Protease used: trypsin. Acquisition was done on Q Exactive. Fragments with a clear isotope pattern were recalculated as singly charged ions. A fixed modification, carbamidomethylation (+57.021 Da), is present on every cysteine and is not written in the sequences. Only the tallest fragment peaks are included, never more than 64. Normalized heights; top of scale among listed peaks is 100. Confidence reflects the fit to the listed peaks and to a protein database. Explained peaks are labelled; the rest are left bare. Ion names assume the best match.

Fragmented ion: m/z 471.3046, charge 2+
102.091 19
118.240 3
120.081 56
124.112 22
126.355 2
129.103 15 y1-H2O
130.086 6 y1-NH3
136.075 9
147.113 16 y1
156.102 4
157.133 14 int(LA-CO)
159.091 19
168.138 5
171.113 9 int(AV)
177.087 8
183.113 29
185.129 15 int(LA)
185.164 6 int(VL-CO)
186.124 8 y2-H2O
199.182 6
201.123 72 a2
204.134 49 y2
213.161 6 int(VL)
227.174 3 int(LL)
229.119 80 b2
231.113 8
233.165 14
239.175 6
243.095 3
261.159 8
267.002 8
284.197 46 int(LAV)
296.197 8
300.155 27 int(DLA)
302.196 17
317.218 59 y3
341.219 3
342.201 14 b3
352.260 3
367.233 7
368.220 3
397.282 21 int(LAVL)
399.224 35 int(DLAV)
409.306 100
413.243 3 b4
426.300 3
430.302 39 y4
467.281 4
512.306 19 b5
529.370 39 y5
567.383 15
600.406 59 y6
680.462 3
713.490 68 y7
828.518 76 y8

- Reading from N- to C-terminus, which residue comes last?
  Lysine, K.

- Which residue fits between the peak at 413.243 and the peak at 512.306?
  The spacing comes out at 99.063. That corresponds to valine (V), residue mass 99.068.

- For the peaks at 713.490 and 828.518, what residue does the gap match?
  The spacing of 115.028 matches aspartate (D), whose residue mass is 115.027.

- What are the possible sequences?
  IDLAVLLGK - 99%

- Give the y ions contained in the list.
  y1, y2, y3, y4, y5, y6, y7 and y8.